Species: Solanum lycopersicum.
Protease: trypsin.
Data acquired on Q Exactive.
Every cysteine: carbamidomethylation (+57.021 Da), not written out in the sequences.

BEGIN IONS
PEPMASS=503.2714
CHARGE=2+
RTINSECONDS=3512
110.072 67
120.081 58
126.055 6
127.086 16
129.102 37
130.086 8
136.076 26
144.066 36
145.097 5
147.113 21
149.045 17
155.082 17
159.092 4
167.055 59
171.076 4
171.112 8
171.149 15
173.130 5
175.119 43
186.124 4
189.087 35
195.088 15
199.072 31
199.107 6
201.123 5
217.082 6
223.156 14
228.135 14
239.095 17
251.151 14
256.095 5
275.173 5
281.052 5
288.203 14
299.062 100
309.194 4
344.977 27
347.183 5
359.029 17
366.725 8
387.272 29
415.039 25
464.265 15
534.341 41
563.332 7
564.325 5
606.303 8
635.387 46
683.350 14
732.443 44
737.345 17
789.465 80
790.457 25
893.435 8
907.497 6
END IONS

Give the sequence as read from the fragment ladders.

The precursor has m/z 503.2714 and charge 2+, which gives a neutral mass of 1004.528 Da.

For the y series, read from the C-terminus and start from water plus a proton (19.018):
y1 175.119: +156.101 = R
y2 288.203: +113.084 = L/I
y3 387.272: +99.069 = V
y4 534.341: +147.069 = F
y5 635.387: +101.046 = T
y6 732.443: +97.056 = P
y7 789.465: +57.022 = G
Delta (MH+ - last y): 216.07 = a gap (could be D + T, or E + S, in either order)

So far the sequence reads <216.07>GPTFVLR, with masses in place of the unread parts. Mass does not tell L from I, so L stands for either.

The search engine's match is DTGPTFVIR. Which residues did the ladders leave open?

Gap 216.07 -> DT (216.075)
Peptide mass: 1004.529 Da (calculated).

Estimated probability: 99%
Peak assignments:
120.081	Imm-F
175.119	y1
189.087	a2
199.072	b2-H2O
217.082	b2
256.095	b3-H2O
288.203	y2
309.194	y5-H2O^2
366.725	y6^2
387.272	y3
534.341	y4
635.387	y5
732.443	y6
789.465	y7